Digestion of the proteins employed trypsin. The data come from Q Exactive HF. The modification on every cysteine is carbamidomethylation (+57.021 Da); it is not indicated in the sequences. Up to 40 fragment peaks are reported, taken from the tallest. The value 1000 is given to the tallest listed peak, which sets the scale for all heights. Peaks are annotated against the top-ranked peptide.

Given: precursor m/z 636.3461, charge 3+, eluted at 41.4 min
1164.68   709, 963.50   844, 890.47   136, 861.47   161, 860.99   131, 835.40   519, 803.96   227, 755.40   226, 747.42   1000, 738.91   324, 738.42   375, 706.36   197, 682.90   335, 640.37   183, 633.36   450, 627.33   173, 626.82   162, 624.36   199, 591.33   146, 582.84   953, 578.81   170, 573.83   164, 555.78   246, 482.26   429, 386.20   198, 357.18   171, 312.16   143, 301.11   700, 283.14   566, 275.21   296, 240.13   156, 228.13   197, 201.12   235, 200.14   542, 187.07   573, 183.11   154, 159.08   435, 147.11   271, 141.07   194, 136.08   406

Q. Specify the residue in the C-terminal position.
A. K = lysine.

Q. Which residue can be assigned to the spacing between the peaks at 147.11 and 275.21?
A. Measured gap 128.10 versus residue mass 128.09: a match to lysine (K).

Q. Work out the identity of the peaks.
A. y1 +K 147.11, y2 +K 275.21, y5 +HVE 640.37, y6 +D 755.40, y10 1164.68, y10^2+ 582.84, y11^2+ +T 633.36, y12^2+ +V 682.90, y13^2+ +E 747.42, y14^2+ +I 803.96, y15^2+ +N 860.99, b2 +GE 187.07, b3 +N 301.11, y10-H2O^2+ 573.83, y11-H2O^2+ 624.36, a2 159.08, int VT-H2O 183.11, int NI-CO 200.14, int VT 201.12, int NI 228.13, int ENI 357.18

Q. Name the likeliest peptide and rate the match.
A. GENIEVTPALKDHVEKK - very strong
Probably mixed in: YFKEDITTEK, charge 2, m/z 637.32; its peaks: y5 591.33, y6 706.36, y7 835.40, y8 963.50